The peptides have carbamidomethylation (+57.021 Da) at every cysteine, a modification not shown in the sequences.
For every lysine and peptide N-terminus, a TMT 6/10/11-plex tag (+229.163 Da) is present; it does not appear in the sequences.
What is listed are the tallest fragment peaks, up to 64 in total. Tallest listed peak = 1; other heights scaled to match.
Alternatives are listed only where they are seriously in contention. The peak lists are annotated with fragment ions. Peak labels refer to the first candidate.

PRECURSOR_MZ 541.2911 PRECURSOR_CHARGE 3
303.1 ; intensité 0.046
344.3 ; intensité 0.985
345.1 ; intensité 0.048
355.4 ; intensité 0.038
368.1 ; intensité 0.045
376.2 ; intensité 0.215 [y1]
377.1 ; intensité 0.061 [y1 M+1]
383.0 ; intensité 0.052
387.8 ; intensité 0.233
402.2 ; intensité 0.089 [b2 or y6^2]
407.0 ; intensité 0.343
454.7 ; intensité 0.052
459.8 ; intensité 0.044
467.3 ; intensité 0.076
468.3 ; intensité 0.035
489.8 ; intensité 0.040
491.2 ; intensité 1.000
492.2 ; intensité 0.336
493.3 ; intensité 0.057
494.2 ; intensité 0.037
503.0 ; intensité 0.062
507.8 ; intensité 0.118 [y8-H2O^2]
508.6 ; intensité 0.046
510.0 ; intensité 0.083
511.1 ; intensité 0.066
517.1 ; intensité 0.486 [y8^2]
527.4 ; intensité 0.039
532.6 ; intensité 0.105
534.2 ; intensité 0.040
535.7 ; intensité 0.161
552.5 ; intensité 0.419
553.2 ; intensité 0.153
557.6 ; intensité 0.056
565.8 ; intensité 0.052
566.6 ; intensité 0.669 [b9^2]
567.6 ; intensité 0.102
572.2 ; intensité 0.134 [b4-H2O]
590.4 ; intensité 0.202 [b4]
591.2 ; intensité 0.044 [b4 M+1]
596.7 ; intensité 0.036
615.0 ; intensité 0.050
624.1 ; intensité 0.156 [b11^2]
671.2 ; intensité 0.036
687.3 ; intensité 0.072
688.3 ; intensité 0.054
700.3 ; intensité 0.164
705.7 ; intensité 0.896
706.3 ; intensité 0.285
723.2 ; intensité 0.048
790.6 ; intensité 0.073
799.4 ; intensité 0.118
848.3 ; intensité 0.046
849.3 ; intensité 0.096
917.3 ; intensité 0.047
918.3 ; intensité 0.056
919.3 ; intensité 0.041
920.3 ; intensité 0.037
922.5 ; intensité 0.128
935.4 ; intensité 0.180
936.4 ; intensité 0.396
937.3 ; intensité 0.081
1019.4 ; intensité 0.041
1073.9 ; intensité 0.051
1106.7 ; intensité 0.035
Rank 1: ATMGTENTPGGK
How sure: 40%
Observed mass: 1620.851 Da

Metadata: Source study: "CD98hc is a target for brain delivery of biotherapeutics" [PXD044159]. Sample origin: Homo sapiens. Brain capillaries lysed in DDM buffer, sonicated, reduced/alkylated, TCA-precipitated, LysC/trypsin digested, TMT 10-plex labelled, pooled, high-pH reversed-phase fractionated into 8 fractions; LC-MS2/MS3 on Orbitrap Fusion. Proteolysis: trypsin. Instrument used: Orbitrap Fusion. Fragmentation used: CID. Fragment masses are of low resolution, good to about 0.5 m/z.